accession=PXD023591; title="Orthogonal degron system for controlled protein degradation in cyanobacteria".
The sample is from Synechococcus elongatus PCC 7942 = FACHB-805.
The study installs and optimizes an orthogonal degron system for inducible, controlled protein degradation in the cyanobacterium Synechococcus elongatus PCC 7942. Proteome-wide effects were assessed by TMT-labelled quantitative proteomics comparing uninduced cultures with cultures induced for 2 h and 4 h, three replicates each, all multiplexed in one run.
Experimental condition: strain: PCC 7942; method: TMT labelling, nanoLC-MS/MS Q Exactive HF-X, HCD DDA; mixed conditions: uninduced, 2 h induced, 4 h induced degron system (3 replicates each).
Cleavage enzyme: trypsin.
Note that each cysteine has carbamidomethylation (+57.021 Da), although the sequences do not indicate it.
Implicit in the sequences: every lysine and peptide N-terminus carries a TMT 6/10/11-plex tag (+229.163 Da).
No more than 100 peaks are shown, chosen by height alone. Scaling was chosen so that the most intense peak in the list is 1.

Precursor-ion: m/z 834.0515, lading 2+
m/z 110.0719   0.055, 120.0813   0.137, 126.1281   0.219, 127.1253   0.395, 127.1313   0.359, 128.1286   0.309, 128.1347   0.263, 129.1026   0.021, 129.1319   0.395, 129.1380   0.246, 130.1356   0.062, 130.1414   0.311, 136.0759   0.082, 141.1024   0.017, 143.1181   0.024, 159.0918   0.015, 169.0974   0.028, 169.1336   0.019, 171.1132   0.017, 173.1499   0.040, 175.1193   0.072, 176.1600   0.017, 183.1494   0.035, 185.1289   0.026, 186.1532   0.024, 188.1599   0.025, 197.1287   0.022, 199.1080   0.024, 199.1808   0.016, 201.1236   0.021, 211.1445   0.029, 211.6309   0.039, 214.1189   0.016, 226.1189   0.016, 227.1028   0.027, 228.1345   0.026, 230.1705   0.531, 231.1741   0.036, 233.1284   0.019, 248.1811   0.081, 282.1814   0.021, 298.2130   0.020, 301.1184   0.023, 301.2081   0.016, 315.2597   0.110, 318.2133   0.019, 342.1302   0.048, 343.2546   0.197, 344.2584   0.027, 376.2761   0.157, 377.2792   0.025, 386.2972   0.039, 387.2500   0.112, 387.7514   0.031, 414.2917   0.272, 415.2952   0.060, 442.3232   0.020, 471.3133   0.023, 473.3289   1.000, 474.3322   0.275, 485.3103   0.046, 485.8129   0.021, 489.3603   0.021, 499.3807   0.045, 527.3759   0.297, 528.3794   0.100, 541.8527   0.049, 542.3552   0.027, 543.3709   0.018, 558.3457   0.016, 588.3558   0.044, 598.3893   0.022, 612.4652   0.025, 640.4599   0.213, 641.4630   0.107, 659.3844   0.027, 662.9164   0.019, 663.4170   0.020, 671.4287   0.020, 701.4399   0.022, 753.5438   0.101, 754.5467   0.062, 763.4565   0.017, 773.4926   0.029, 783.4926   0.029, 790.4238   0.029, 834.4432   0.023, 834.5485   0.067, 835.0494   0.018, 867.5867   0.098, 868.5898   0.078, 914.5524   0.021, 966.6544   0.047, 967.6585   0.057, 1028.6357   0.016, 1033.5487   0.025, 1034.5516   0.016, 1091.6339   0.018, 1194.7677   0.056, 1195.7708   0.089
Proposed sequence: LALLLNVIDPK (0.99)
Modified residues: only the fixed ones; Elemental formula: C73[13C]8H141N15[15N]2O19; Calculated mass: 1666.0799 Da; Precursor mass error: +5.1 ppm; From protein: Mg-protoporphyrin IX chelatase (Synpcc7942_0583, Q31QQ4); Protein positions: 27-37
Ion assignments: reporter ion (126.1281) | reporter ion (127.1253) | reporter ion (127.1313) | reporter ion (128.1286) | reporter ion (128.1347) | reporter ion (129.1319) | reporter ion (129.1380) | reporter ion (130.1356) | reporter ion (130.1414) | internal AL (185.1289) | internal NV (214.1189) | internal LN (228.1345) | whole tag (230.1705) | whole tag 13C (231.1741) | internal ALL (298.2130) | a1+ (315.2597) | b1+ (343.2546) | b1+ 13C (344.2584) | y1+ (376.2761) | y1+ 13C (377.2792) | a2+ (386.2972) | b2+ (414.2917) | b2+ 13C (415.2952) | y2+ (473.3289) | y2+ 13C (474.3322) | a3+ (499.3807) | b3+ (527.3759) | b3+ 13C (528.3794) | y3+ (588.3558) | a4+ (612.4652) | b4+ (640.4599) | b4+ 13C (641.4630) | y4+ (701.4399) | b5+ (753.5438) | b5+ 13C (754.5467) | b6+ (867.5867) | b6+ 13C (868.5898) | y6+ (914.5524) | b7+ (966.6544) | b7+ 13C (967.6585) | b9+ (1194.7677)